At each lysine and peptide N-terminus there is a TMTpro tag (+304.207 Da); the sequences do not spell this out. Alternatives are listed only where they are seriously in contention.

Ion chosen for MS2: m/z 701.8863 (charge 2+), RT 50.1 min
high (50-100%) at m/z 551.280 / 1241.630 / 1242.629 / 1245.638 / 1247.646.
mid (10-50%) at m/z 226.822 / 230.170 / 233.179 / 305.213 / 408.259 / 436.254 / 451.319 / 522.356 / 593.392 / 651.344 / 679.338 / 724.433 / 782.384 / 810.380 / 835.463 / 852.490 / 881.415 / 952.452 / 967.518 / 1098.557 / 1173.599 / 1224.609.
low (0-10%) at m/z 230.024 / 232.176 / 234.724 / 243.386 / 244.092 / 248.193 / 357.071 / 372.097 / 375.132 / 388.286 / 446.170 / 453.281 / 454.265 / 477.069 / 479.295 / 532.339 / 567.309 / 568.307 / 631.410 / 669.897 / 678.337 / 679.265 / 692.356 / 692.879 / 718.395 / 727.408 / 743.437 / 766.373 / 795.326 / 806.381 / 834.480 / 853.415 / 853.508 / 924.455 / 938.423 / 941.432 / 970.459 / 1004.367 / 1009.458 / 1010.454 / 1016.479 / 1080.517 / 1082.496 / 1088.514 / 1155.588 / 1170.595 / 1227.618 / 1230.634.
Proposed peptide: MDQMAAK [0.99]
Elemental formula: C47[13C]14H105N11[15N]4O17S2
Intensity explained: 51%
Backbone bonds with an ion: 6 of 6
Taxon: Bdellovibrio bacteriovorus
Order taken from the database: none
Fragment matches:
m/z 551.280: b2
m/z 881.415: b5
m/z 810.380: b4
m/z 451.319: y1
m/z 593.392: y3
m/z 522.356: y2
m/z 679.338: b3
m/z 436.254: b1
m/z 952.452: b6
m/z 852.490: y5
m/z 967.518: y6
m/z 724.433: y4
m/z 305.213: cleaved tag
m/z 782.384: a4
m/z 835.463: y5-NH3
m/z 408.259: a1
m/z 651.344: a3
m/z 692.879: p-H2O^2
m/z 853.415: a5
m/z 924.455: a6
m/z 446.170: int DQMA
m/z 244.092: int DQ
m/z 375.132: int DQM

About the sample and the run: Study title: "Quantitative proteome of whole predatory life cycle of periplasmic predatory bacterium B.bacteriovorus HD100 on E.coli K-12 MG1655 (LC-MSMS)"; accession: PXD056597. The analysed material came from Bdellovibrio bacteriovorus HD100. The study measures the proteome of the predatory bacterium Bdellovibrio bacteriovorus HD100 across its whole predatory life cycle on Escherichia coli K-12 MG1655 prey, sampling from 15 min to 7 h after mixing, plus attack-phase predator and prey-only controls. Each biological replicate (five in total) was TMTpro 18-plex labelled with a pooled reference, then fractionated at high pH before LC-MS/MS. The proteins were cleaved with trypsin. Recorded on Orbitrap Fusion Lumos.